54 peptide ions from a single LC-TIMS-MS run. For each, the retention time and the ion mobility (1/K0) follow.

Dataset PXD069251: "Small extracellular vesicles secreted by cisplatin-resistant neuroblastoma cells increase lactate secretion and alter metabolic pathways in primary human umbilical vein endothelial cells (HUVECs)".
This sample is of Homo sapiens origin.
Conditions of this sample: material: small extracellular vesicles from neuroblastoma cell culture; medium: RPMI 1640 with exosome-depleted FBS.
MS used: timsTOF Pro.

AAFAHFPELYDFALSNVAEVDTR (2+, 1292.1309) RT 53.1 min; 1/K0 = 1.300
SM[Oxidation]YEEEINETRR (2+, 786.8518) RT 13.6 min; 1/K0 = 1.035
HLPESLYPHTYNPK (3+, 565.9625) RT 20.9 min; 1/K0 = 0.884
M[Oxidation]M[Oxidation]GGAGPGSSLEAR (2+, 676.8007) RT 13.0 min; 1/K0 = 0.939
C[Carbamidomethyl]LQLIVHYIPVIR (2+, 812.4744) RT 45.2 min; 1/K0 = 1.102
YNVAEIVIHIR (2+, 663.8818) RT 37.6 min; 1/K0 = 1.002
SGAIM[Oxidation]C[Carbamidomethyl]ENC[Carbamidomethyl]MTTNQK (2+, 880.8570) RT 13.6 min; 1/K0 = 1.057
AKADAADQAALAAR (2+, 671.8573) RT 12.0 min; 1/K0 = 0.955
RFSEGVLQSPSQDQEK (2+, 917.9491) RT 18.1 min; 1/K0 = 1.087
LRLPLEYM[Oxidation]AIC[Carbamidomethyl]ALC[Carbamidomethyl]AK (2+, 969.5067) RT 42.5 min; 1/K0 = 1.166
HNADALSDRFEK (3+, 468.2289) RT 12.8 min; 1/K0 = 0.787
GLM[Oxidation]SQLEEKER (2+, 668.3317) RT 13.6 min; 1/K0 = 0.968
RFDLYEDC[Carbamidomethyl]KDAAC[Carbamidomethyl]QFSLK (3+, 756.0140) RT 32.7 min; 1/K0 = 0.917
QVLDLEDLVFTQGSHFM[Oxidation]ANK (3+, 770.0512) RT 47.3 min; 1/K0 = 1.039
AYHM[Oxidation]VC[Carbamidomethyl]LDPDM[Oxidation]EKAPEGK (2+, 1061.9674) RT 16.4 min; 1/K0 = 1.141
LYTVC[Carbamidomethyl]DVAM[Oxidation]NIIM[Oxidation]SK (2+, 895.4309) RT 43.6 min; 1/K0 = 1.126
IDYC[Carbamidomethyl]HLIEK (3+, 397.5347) RT 25.1 min; 1/K0 = 0.711
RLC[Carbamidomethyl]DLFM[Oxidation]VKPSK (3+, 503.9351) RT 25.7 min; 1/K0 = 0.784
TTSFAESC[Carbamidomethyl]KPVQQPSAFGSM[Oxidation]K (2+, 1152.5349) RT 21.4 min; 1/K0 = 1.211
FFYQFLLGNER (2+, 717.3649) RT 48.4 min; 1/K0 = 0.975
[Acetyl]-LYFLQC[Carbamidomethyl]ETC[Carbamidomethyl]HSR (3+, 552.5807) RT 38.4 min; 1/K0 = 0.810
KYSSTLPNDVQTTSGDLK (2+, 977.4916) RT 21.5 min; 1/K0 = 1.136
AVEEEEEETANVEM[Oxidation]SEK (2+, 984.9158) RT 17.5 min; 1/K0 = 1.075
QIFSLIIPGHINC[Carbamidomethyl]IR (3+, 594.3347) RT 43.8 min; 1/K0 = 0.896
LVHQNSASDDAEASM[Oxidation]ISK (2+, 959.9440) RT 12.0 min; 1/K0 = 1.112
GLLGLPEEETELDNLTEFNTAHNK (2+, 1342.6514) RT 47.5 min; 1/K0 = 1.371
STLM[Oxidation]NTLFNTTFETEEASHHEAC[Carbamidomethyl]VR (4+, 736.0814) RT 34.2 min; 1/K0 = 0.958
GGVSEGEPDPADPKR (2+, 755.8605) RT 11.4 min; 1/K0 = 0.983
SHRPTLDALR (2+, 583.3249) RT 12.3 min; 1/K0 = 0.893
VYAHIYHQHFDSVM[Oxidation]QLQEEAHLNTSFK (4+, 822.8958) RT 31.1 min; 1/K0 = 1.029
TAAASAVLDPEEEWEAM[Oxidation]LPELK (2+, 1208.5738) RT 49.7 min; 1/K0 = 1.257
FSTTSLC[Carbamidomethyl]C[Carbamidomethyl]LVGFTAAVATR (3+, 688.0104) RT 52.8 min; 1/K0 = 0.951
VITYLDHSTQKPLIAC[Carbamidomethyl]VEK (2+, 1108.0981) RT 28.0 min; 1/K0 = 1.250
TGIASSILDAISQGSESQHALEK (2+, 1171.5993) RT 45.1 min; 1/K0 = 1.350
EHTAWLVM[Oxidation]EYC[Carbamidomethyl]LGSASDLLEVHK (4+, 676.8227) RT 43.8 min; 1/K0 = 0.864
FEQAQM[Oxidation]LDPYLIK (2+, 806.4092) RT 36.3 min; 1/K0 = 1.053
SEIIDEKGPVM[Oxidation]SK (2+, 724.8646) RT 15.3 min; 1/K0 = 0.979
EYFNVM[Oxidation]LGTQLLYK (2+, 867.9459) RT 46.5 min; 1/K0 = 1.106
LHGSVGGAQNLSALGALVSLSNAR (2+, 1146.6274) RT 44.6 min; 1/K0 = 1.229
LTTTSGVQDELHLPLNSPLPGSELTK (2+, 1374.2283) RT 43.6 min; 1/K0 = 1.343
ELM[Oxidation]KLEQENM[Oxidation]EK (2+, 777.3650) RT 11.1 min; 1/K0 = 1.026
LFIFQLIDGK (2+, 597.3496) RT 54.5 min; 1/K0 = 0.902
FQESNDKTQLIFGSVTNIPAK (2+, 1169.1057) RT 36.5 min; 1/K0 = 1.249
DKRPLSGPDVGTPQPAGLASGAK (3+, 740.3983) RT 22.3 min; 1/K0 = 0.907
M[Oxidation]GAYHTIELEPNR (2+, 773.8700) RT 19.5 min; 1/K0 = 1.006
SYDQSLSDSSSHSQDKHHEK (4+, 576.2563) RT 8.1 min; 1/K0 = 0.815
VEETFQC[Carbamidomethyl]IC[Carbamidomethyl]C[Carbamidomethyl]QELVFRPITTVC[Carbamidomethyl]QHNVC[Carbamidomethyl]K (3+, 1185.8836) RT 39.8 min; 1/K0 = 1.090
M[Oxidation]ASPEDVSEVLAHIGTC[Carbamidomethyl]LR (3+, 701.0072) RT 46.4 min; 1/K0 = 0.968
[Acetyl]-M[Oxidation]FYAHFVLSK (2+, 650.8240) RT 41.2 min; 1/K0 = 0.959
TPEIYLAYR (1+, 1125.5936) RT 30.8 min; 1/K0 = 1.228
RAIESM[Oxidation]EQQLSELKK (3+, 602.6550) RT 15.4 min; 1/K0 = 0.842
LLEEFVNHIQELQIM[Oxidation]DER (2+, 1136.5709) RT 45.2 min; 1/K0 = 1.245
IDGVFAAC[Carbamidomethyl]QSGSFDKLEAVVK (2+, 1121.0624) RT 40.6 min; 1/K0 = 1.330
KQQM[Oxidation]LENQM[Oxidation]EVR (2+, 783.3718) RT 9.7 min; 1/K0 = 0.999